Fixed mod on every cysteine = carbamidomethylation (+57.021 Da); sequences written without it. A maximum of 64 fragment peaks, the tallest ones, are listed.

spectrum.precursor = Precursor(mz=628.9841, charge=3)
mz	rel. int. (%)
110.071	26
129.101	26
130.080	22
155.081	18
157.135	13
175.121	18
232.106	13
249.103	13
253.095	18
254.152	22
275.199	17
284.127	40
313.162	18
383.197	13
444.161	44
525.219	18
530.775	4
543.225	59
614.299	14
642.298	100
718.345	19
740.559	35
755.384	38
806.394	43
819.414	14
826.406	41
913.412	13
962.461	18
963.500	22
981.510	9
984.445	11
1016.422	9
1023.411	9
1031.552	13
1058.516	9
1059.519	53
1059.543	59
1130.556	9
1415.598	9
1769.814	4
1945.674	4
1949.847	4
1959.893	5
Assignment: PGECVVIAPGVSDEEAKK
Match confidence: confident, 99%
Modifications: only the fixed ones; Error: +0.3 ppm; Explained intensity: 54%; Cleavages seen: 9 of 17; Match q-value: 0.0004; Neutral mass: 1883.930 Da; Order taken from the database: P1-G2, G10-V11, S12-K18
Peak identities:
* 155.081 = b2
* 254.152 = int PGV
* 284.127 = b3
* 444.161 = b4
* 525.219 = b5-H2O
* 543.225 = b5
* 614.299 = a6
* 642.298 = b6
* 755.384 = b7
* 806.394 = y7
* 826.406 = b8
* 962.461 = y9
* 1059.543 = y10
* 1130.556 = y11

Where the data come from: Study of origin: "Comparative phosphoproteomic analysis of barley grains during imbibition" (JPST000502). Conditions of this sample: organism: Hordeum vulgare; strain: Golden Promise; material: embryo; extract: phosphopeptide enrichment (HAMMOC, titania). The digestion used trypsin. The mass spectrometer was TripleTOF 5600.